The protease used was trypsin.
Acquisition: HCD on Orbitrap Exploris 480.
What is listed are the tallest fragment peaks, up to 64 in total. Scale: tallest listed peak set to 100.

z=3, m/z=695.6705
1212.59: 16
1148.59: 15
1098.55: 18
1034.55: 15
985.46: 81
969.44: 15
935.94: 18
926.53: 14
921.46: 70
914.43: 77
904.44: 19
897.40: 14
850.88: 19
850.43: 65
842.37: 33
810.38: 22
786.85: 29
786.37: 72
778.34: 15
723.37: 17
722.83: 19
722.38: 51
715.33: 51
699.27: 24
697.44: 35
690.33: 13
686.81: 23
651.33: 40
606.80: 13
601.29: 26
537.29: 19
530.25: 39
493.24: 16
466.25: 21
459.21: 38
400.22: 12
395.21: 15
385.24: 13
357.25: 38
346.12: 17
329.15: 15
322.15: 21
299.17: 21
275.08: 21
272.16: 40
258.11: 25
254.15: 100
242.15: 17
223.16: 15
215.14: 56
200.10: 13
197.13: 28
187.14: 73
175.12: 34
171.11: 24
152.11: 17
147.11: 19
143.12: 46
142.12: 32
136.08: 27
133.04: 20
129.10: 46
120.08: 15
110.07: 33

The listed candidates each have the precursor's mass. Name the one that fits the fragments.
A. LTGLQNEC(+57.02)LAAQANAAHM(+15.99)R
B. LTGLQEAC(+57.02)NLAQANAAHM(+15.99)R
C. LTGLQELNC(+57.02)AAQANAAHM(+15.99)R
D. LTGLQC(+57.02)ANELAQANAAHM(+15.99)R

Option B. b and y ions that find a matching peak: 16 for A, 20 for B, 16 for C and 17 for D.

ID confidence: 99%
Assignments:
175.12 → y1
322.15 → y2
459.21 → y3
530.25 → y4
601.29 → y5
715.33 → y6
786.37 → y7
914.43 → y8
985.46 → y9
493.24 → y9++
1098.55 → y10
1212.59 → y11
606.80 → y11++
686.81 → y12++
786.85 → y14++
850.88 → y15++
935.94 → y17++
215.14 → b2
272.16 → b3
385.24 → b4
395.21 → y3-CH4SO
466.25 → y4-CH4SO
537.29 → y5-CH4SO
651.33 → y6-CH4SO
850.43 → y8-CH4SO
897.40 → y8-NH3
921.46 → y9-CH4SO
1034.55 → y10-CH4SO
1148.59 → y11-CH4SO
778.34 → y14-NH3++
842.37 → y15-NH3++
197.13 → b2-H2O
254.15 → b3-H2O
969.44 → b9-H2O
187.14 → a2
357.25 → a4
143.12 → GL-CO internal
171.11 → GL internal
200.10 → AQ internal
242.15 → LQ internal
258.11 → QE internal
275.08 → C(+57.02)N internal
299.17 → GLQ internal
329.15 → QEA internal
346.12 → AC(+57.02)N internal
400.22 → TGLQ internal
110.07 → imm(H)
133.04 → imm(C(cam))